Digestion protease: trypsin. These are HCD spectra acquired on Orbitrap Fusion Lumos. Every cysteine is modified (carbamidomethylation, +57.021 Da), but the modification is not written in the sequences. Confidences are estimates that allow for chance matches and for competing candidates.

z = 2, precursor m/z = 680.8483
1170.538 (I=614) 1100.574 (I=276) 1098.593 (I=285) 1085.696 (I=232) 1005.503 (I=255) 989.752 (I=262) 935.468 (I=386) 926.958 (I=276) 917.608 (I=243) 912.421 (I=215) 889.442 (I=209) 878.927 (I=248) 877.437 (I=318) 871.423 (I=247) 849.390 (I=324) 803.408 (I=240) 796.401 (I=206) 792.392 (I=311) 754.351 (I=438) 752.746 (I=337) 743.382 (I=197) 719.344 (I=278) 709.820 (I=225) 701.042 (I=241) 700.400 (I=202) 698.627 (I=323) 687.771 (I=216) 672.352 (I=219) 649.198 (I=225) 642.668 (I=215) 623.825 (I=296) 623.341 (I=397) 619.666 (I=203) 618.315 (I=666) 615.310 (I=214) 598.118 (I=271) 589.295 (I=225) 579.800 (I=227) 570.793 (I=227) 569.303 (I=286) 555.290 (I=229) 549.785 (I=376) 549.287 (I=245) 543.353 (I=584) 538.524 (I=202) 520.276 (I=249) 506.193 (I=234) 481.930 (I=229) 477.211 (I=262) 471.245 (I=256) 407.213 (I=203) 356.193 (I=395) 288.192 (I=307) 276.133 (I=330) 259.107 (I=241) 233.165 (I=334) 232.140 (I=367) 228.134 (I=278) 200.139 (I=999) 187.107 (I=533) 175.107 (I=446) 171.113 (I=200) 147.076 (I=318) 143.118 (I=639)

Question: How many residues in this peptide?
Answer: The peptide is 11 residues long.

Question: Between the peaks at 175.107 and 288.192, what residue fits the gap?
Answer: Observed 113.085, residue mass 113.084, matched to leucine or isoleucine (L/I).

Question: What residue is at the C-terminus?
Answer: The residue is valine (V).

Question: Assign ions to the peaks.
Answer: 175.107 (y2 +GV) | 288.192 (y3 +I) | 792.392 (y6 +DM[Oxidation]K[GG]) | 1005.503 (y8 +NV) | 623.825 (y10 2+ +LQ) | 228.134 (b2 +NL) | 356.193 (b3 +Q) | 569.303 (b5 +NV) | 615.310 (y10-NH3 2+) | 200.139 (a2)

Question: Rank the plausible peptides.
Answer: {"NLQNVDM[Oxidation]K[GG]IGV": 0.99}